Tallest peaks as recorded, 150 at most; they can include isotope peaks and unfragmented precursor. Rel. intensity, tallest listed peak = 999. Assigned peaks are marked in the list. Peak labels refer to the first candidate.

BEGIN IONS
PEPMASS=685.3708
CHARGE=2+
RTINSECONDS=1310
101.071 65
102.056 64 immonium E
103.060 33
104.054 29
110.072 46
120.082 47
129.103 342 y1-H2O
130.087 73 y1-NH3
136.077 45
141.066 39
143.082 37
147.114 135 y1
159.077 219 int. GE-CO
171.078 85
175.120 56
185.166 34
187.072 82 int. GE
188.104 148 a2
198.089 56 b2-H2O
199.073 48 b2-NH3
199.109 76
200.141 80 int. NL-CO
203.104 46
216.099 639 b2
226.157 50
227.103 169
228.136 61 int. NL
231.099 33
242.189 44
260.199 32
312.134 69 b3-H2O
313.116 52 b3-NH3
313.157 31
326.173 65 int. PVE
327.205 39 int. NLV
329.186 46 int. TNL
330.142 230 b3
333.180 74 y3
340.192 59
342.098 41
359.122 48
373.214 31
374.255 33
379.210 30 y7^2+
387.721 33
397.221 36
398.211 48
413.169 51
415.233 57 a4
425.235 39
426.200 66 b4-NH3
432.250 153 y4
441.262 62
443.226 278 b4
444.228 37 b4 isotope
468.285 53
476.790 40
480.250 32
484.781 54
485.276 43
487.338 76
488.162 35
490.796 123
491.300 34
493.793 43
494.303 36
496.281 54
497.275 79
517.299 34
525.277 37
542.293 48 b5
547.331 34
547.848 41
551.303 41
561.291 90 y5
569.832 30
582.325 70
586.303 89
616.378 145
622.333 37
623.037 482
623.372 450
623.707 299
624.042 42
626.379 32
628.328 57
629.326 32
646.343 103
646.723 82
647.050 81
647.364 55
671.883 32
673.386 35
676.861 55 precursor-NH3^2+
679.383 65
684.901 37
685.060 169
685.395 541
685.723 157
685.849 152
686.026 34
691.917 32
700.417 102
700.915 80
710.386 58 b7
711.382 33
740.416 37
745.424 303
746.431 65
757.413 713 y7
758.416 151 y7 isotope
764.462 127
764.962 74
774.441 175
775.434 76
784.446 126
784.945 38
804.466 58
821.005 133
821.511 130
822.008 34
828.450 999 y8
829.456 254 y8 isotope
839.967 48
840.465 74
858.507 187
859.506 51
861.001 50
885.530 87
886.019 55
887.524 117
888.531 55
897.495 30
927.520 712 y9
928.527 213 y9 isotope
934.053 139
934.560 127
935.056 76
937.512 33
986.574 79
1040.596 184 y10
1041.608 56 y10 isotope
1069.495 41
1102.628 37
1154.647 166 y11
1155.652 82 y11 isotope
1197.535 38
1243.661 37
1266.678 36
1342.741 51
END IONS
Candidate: NTNLVAPVEVGEK
How sure: 0.99
Formula: C59H100N16O21 | Calculated monoisotopic mass: 1368.7249 Da | Mass error: +1.6 ppm | Explained intensity: 44% | Bond coverage: 10 of 12 | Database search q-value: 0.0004 | Source protein: Bifunctional protein GlmU (glmU, A0A1M6CUI8) | Position in protein: 405-417

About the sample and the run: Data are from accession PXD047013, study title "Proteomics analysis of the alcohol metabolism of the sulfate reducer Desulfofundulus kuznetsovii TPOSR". The sample was prepared from Desulfofundulus sp. TPOSR. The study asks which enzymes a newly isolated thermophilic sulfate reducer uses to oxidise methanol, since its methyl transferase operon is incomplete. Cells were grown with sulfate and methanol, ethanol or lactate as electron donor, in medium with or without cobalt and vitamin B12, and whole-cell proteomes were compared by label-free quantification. Sample conditions: strain: TPOSR (DSM 110707); genome: GCF_011393055.1; material: cells; time: mid-exponential phase. The protease here was trypsin. The fragmentation method was HCD, and the measurements were made on Orbitrap Exploris 480.